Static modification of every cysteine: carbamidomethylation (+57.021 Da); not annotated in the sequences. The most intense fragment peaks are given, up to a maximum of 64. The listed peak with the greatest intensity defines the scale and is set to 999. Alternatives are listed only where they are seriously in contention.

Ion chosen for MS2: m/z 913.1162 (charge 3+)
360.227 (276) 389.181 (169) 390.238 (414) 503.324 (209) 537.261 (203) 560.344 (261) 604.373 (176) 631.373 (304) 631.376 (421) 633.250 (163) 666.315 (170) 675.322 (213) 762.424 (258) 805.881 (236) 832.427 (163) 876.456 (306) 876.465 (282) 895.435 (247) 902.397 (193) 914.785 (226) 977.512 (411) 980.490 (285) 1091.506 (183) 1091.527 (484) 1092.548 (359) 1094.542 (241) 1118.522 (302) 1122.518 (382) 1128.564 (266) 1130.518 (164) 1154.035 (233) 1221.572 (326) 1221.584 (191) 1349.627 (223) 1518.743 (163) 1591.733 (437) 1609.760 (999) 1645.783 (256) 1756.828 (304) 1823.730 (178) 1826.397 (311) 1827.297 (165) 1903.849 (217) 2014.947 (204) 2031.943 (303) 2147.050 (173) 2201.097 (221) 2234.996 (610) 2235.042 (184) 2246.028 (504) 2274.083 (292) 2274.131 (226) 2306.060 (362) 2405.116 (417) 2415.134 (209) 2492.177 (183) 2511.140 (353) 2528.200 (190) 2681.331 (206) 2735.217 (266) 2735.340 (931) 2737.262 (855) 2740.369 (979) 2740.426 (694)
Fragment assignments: 360.227 = y3 +VNK, 560.344 = y5 +TV, 631.376 = y6 +A, 762.424 = y7 +M, 876.465 = y8 +N, 977.512 = y9 +T, 1092.548 = y10 +D, 1221.572 = y11 +E, 1349.627 = y12 +Q, 675.322 = y12(2+), 1609.760 = y14 +PY, 1756.828 = y15 +F, 1903.849 = y16 +M[Oxidation], 2234.996 = y19 +TTE, 2511.140 = y21 +YI, 390.238 = b3 +ILY, 503.324 = b4 +I, 604.373 = b5 +T, 1128.564 = b9, 1645.783 = b13, 666.315 = y12-H2O(2+), 1591.733 = y14-H2O, 389.181 = internal PYQ, 633.250 = internal PYQED
Peptide: ILYITTEM[Oxidation]FPYQEDTNMATVVNK
Estimated confidence: 0.99
Mods: oxidation on M8
Calculated mass: 2736.3027 Da
Matched intensity: 38%
Backbone bonds with an ion: 16 of 22
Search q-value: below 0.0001
Protein match: starch synthase (D1631_15570, A0A3M7LAJ4)
Protein positions: 6-28
Precursor neutral mass: 2736.327 Da
Order taken from the database: T6-E7, P10-Y11, T19-V20, V21-K23

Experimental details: Sample organism: Chryseobacterium nematophagum. Recorded for this sample: material: culture supernatant (secreted proteins); time: overnight culture; extract: TCA precipitation. The peptides come from proteins digested with trypsin. The instrument was timsTOF HT.